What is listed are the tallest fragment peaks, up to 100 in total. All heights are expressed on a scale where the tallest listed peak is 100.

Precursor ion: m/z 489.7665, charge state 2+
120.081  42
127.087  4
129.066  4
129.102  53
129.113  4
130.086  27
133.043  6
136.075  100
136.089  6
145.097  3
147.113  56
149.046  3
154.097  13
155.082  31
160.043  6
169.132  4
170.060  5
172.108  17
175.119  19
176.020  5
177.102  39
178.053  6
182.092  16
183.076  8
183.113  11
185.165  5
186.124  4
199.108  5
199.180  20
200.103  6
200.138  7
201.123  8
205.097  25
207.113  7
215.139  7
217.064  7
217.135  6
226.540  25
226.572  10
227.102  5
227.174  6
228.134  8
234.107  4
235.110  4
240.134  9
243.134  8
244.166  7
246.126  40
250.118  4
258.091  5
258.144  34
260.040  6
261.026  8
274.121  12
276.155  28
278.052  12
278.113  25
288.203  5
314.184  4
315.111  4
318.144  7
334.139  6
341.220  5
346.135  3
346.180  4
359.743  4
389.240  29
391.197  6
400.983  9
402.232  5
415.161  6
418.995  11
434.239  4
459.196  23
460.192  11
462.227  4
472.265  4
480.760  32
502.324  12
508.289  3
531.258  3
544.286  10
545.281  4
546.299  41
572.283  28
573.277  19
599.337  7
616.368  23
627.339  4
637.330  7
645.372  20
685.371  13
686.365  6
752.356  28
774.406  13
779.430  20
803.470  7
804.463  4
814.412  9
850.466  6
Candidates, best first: {"QAYNILEK": "99%"}
Formula: C44H71N11O14; Monoisotopic mass: 977.5182 Da; Matched intensity: 42%; Cleavages seen: 7 of 7; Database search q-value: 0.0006; Protein: 4Fe-4S dicluster domain-containing protein (CBS1_01715, A0ABX5QUE9); Neutral mass: 977.518 Da; Cleavage: one end was not made by the enzyme; Order taken from the database: none
Marked peaks:
- 136.075: imm Y
- 147.113: y1
- 129.102: y1-H2O
- 258.144: y2-H2O
- 480.760: p-H2O²⁺
- 389.240: y3
- 276.155: y2
- 572.283: b5-H2O
- 130.086: y1-NH3
- 459.196: b4-H2O
- 616.368: y5
- 779.430: y6
- 172.108: a2
- 182.092: b2-H2O
- 685.371: b6-H2O
- 502.324: y4
- 814.412: b7-H2O
- 183.076: b2-NH3
- 599.337: y5-NH3
- 200.103: b2
- 391.197: int YNI
- 850.466: y7
- 341.220: int NIL

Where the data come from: Sample source (organism): Fervidobacterium changbaicum. The sample: strain: CBS-1; genome: CP026721. Protein digestion was performed with trypsin. Which instrument? Orbitrap Exploris 480.